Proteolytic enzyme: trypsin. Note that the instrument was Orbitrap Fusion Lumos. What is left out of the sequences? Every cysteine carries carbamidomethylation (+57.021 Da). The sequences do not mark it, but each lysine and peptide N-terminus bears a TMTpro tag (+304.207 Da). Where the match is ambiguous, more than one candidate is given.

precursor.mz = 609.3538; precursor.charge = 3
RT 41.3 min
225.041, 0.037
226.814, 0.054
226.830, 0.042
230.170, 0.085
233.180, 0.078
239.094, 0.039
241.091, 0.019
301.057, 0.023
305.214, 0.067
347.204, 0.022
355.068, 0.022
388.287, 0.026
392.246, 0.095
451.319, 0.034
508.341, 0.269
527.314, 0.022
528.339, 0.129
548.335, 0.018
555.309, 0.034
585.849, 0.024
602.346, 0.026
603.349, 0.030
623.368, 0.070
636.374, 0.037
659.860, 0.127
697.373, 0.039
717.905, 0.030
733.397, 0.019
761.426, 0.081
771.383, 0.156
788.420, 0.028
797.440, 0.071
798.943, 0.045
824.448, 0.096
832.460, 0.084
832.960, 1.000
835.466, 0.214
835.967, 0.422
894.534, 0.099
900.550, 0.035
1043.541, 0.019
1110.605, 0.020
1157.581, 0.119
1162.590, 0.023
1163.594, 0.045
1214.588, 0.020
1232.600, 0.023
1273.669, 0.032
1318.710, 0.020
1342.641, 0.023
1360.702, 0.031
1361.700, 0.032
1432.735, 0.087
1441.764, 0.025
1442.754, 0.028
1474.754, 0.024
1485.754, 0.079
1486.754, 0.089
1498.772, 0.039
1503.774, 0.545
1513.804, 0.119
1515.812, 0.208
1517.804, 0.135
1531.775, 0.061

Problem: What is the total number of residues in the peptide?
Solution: 8 residues in total.

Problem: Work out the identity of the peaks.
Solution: y1 +K at 451.319, y2 +G at 508.341, y3 +N[+0.9840] at 623.368, y4++ +K at 528.339, y5++ +D at 585.849, y6++ +T at 636.374, y7++ +Y at 717.905, b1 +S at 392.246, b2 +Y at 555.309, b4 +TD at 771.383, b5++ +K at 602.346, b6 +N[+0.9840] at 1318.710, b6++ at 659.860, a2 at 527.314, p-H2O+++ at 603.349, whole tag at 305.214

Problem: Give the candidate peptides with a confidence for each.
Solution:
1) SYTDKN[+0.9840]GK (secure, 99%)

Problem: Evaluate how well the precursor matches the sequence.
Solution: Theory gives m/z 609.3540; the error is then -0.4 ppm.

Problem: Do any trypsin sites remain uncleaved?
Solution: It contains 1, located after K5.

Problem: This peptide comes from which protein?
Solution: Uncharacterized protein (Bd1906, Q6MLU8), residues 97 to 104.